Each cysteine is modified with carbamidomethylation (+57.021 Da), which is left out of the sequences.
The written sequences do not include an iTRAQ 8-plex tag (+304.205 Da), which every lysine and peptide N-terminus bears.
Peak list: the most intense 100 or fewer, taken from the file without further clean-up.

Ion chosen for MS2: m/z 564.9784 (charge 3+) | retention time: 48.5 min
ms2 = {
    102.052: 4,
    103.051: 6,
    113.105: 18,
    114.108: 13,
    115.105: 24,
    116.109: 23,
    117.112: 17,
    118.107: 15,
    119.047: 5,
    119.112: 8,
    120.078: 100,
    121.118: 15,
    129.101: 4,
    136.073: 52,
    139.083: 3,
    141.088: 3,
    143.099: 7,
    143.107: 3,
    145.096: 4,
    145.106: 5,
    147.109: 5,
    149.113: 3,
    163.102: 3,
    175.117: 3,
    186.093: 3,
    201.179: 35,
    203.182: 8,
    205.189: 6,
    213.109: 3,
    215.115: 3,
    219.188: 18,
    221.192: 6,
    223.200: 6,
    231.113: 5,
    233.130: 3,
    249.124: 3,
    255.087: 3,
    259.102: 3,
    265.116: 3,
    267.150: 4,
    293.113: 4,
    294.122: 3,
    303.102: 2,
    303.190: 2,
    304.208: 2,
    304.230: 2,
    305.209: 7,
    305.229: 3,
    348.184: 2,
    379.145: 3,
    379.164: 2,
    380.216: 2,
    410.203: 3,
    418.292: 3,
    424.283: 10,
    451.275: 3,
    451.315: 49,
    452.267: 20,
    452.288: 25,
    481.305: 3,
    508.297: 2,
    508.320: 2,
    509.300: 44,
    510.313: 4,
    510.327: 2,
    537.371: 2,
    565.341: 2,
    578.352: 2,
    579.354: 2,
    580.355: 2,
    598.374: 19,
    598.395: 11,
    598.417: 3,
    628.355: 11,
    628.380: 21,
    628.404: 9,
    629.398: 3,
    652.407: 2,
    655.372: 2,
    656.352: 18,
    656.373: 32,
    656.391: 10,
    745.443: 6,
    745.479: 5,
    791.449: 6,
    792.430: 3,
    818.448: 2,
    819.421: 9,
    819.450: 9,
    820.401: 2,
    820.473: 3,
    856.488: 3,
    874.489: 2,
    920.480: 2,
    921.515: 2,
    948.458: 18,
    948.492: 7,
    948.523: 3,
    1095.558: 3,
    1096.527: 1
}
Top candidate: FGFYEFFK (prob. 99%)
PTMs: only the fixed ones; Elemental formula: C72[13C]14H117N15[15N]2O18; Calculated monoisotopic mass: 1691.9173 Da; Precursor error: -2.3 ppm; Intensity explained: 47%; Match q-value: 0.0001; Measured neutral mass: 1691.913 Da; Order not shown by the fragments: none
Identified fragments:
  113.105 reporter ion
  114.108 reporter ion
  115.105 reporter ion
  116.109 reporter ion
  117.112 reporter ion
  118.107 reporter ion
  119.112 reporter ion
  121.118 reporter ion
  136.073 Imm-Y
  265.116 internal-YE-CO
  293.113 internal-YE
  424.283 a1
  451.315 y1
  452.288 b1
  481.305 a2
  509.300 b2
  598.395 y2
  628.380 a3
  656.373 b3
  745.443 y3
  819.421 b4
  856.488 y4-H2O
  874.489 y4
  920.480 a5
  948.492 b5
  1095.558 b6

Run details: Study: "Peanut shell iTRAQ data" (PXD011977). The sample derives from Arachis hypogaea. Sample details: run type: fraction series; material: shell; extract: high-pH reversed-phase peptide fraction; itraq channels: mixed treatment conditions. The enzyme used for digestion was trypsin. Spectrometer: TripleTOF 5600.